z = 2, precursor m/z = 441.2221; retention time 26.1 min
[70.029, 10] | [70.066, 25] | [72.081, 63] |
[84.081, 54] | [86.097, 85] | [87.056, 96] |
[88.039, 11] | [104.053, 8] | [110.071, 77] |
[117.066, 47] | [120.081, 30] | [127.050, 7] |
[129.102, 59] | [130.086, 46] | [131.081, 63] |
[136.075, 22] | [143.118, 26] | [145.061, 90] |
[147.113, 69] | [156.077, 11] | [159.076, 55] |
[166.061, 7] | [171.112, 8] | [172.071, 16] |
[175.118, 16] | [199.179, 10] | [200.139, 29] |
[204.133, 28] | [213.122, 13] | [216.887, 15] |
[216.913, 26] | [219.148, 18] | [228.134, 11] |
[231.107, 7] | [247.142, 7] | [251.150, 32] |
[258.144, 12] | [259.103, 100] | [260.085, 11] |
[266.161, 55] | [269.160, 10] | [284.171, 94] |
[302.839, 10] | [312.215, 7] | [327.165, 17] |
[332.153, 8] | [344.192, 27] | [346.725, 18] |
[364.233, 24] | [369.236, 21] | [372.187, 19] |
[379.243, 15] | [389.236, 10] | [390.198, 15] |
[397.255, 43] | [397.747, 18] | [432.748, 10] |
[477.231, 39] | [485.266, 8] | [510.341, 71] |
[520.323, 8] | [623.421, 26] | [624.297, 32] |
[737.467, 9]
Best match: SAVFSGEGK
Est. probability: 99%
Close rivals: none
Monoisotopic mass: 880.4290 Da
Precursor mass error: +0.7 ppm
Backbone bonds with an ion: 6 of 8
Protein: Pleckstrin homology domain-containing family A member 6 (Plekha6, Q7TQG1)
Position in protein: 933-941
Organism: Mus musculus
Observed mass: 880.430 Da
Residues whose order the peaks leave open: S1-A2, G6-E7
Annotation: y1 (147.113), y2 (204.133), y4 (390.198), y5 (477.231), y6 (624.297), b2 (159.076), b3 (258.144), y1-H2O (129.102), y1-NH3 (130.086), y4-H2O (372.187), a2 (131.081), V immonium (72.081), K-NH3 immonium (84.081), F immonium (120.081)
Likely also present: SGNILLHK (2+, m/z 441.26): b2 (145.061), b3 (259.103), y2 (284.171), y3 (397.255), y4 (510.341), y5 (623.421), y6 (737.467)

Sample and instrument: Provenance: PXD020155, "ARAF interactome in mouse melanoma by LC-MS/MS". Sample from Mus musculus. Experimental condition: strain: NRAS-mutated mouse melanoma cells; material: cultured melanoma cells; medium: HAM F-12 with 10% fetal bovine serum; extract: anti-ARAF immunoprecipitation, on-bead tryptic digest. Protein digestion was performed with trypsin. Spectra from Q Exactive HF-X, fragmentation method HCD.